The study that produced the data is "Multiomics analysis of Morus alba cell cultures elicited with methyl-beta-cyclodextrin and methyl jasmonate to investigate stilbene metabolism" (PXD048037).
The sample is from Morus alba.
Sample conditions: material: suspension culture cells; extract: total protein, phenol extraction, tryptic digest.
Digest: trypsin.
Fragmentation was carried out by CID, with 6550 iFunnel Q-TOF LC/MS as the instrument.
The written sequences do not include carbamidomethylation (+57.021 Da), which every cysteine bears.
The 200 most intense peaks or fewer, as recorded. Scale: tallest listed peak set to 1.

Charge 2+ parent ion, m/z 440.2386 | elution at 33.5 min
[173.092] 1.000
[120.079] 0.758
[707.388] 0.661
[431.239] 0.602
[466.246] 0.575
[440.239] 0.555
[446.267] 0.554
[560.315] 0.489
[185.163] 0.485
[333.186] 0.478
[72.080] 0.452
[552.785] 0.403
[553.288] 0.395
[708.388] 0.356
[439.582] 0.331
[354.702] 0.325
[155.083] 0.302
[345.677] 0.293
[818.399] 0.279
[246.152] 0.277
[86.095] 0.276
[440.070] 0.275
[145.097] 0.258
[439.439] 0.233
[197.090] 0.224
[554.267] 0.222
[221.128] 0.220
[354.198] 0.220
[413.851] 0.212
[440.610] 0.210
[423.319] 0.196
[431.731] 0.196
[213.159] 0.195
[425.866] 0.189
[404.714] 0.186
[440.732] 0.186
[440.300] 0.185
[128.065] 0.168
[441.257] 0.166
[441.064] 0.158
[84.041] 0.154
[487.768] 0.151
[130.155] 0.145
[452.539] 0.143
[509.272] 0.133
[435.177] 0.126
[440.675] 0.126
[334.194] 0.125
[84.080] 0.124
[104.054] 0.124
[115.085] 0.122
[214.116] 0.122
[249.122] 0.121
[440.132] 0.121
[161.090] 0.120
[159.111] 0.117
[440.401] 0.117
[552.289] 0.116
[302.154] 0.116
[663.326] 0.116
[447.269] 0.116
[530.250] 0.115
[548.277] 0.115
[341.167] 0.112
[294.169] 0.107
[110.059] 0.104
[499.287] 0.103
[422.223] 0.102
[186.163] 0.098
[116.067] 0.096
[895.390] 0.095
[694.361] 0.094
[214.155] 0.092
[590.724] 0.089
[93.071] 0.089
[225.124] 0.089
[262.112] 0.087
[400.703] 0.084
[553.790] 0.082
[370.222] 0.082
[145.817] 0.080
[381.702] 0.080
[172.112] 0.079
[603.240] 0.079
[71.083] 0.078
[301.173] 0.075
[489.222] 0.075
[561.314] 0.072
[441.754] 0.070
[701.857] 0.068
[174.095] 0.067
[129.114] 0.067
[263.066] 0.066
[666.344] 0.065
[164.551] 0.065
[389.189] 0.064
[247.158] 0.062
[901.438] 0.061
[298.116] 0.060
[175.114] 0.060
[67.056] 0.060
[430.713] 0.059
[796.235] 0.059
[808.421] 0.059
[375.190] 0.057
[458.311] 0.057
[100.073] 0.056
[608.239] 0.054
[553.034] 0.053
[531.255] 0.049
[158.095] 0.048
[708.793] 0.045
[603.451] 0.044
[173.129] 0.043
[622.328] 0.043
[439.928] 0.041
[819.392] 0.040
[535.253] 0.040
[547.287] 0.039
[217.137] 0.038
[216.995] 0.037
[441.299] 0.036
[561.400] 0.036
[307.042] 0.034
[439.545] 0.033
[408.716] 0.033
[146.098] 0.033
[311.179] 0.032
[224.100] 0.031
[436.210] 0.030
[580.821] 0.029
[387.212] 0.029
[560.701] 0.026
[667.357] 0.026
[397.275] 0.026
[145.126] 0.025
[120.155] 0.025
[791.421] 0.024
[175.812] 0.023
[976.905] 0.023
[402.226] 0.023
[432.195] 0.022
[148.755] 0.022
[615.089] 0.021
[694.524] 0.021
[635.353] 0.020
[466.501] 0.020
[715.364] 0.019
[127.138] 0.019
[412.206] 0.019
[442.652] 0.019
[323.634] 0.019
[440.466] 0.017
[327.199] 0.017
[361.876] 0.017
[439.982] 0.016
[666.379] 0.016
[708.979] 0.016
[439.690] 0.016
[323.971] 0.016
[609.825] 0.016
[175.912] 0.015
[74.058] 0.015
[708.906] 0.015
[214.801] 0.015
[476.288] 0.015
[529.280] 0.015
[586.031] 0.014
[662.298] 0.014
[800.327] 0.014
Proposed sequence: ATFNLSAR (very strong)
Chemical formula: C38H62N12O12; Calculated mass: 878.4610 Da; Share of listed intensity explained: 40%; Bond coverage: 6 of 7; Neutral mass: 878.463 Da; Order not shown by the fragments: A7-R8
Peak labels:
* 246.152 = y2
* 333.186 = y3
* 446.267 = y4
* 560.315 = y5
* 707.388 = y6
* 354.198 = y6++
* 808.421 = y7
* 404.714 = y7++
* 173.092 = b2
* 547.287 = b5
* 158.095 = y1-NH3
* 345.677 = y6-NH3++
* 155.083 = b2-H2O
* 302.154 = b3-H2O
* 529.280 = b5-H2O
* 530.250 = b5-NH3
* 145.097 = a2
* 431.239 = precursor-H2O++
* 431.731 = precursor-NH3++
* 440.239 = precursor++
* 221.128 = internal TF-CO
* 249.122 = internal TF
* 86.095 = Imm-L/I
* 120.079 = Imm-F
* 129.114 = Imm-R
* 146.098 = a2 isotope
* 174.095 = b2 isotope
* 247.158 = y2 isotope
* 447.269 = y4 isotope
* 531.255 = b5-NH3 isotope
* 561.314 = y5 isotope
* 708.388 = y6 isotope